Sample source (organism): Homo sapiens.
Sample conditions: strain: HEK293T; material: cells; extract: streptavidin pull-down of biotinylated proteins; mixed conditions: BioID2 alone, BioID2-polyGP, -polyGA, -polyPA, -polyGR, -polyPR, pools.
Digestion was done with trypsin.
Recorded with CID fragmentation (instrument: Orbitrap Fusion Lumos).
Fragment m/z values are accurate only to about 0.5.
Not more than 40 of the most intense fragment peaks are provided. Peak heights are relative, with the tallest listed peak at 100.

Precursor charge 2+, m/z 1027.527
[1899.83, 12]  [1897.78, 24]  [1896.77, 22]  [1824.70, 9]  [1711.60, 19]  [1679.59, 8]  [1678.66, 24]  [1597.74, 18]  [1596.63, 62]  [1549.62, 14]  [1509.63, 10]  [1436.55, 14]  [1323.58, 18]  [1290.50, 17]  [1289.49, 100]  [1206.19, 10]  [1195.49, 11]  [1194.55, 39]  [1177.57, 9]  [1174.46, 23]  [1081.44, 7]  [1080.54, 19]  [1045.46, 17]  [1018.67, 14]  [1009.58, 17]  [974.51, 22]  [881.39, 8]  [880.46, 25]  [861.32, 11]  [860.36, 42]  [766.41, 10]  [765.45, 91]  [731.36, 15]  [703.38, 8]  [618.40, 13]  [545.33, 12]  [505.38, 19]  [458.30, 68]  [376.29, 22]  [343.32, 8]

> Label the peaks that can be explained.
y1 (376.29), y3 (618.40), y4 (765.45), y5 (880.46), y6 (1009.58), y7 (1080.54), y8 (1194.55), y9 (1323.58), y10 (1509.63), y11 (1596.63), y12 (1711.60), b1 (343.32), b2 (458.30), b3 (545.33), b4 (731.36), b5 (860.36), b6 (974.51), b7 (1045.46), b8 (1174.46), b9 (1289.49), b10 (1436.55), b11 (1549.62), b12 (1678.66), y8-NH3 (1177.57), a4 (703.38), y2 or y6++ (505.38), precursor-H2O++ (1018.67), y4 iso1 (766.41), b5 iso1 (861.32), y5 iso1 (881.39), y7 iso1 (1081.44), y8 iso1 (1195.49), b9 iso1 (1290.50), y11 iso1 (1597.74), b12 iso1 (1679.59)

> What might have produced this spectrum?
[TMT6plex]-IDSWENAEDFLEK[TMT6plex] - confident

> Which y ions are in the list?
y1, y3, y4, y5, y6, y7, y8, y9, y10, y11 and y12.

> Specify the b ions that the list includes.
b1, b2, b3, b4, b5, b6, b7, b8, b9, b10, b11 and b12.

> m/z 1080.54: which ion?
At m/z 1080.54 the ion is y7, which denotes the last 7 residues (AEDFLEK), charge 1+.